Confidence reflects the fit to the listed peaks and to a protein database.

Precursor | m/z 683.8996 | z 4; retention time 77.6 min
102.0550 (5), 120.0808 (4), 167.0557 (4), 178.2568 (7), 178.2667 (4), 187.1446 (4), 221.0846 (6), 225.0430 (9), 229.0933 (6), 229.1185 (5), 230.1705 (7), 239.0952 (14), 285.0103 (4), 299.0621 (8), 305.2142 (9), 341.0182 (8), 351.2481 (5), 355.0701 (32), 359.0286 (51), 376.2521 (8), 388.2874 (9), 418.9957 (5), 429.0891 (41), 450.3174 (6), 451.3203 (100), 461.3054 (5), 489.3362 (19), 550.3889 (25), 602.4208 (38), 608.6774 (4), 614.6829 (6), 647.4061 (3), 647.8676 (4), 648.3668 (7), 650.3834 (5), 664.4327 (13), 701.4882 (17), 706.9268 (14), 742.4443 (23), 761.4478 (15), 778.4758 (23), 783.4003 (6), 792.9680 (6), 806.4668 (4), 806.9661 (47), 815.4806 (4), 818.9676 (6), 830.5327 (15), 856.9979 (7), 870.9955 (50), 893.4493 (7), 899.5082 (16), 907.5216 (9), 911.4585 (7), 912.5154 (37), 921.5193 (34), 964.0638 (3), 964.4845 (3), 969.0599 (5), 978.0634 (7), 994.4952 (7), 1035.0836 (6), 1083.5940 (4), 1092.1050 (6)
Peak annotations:
- 451.3203: y1 +K(tmtpro)
- 550.3889: y2 +V
- 664.4327: y3 +N
- 778.4758: y4 +N
- 376.2521: b1 +(tmtpro)-A
- 489.3362: b2 +L
- 602.4208: b3 +I
- 701.4882: b4 +V
- 830.5327: b5 +E
- 650.3834: b9^2
- 706.9268: b10^2 +L
- 742.4443: b11^2 +A
- 806.9661: b12^2 +E
- 870.9955: b13^2 +Q
- 921.5193: b14^2 +T
- 978.0634: b15^2 +L
- 1035.0836: b16^2 +N
- 1092.1050: b17^2 +N
- 647.4061: y3-NH3
- 761.4478: y4-NH3
- 912.5154: b14-H2O^2
- 969.0599: b15-H2O^2
- 1083.5940: b17-NH3^2
- 229.0933: int. NN
- 229.1185: int. VE
- 102.0550: Imm-E
- 305.2142: cleaved tag
ID: (tmtpro)-ALIVEPSRELAEQTLNNVK(tmtpro)
How sure: almost certain
Modified residues: a TMTpro tag on the N-terminus and a TMTpro tag on K19
Calculated mass: 2731.5729 Da
Precursor error: -1.3 ppm
Explained intensity: 61%
Organism: Mus musculus
Neutral mass: 2731.569 Da
Residues the ladder does not order: P6-E9

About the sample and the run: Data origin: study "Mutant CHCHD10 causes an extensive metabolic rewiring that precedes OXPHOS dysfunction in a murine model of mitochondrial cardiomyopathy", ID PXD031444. The sample was prepared from Mus musculus. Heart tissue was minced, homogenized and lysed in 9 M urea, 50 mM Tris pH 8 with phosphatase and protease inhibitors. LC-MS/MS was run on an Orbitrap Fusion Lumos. Digestion: trypsin. Spectra were acquired by HCD fragmentation; the instrument was Orbitrap Fusion Lumos.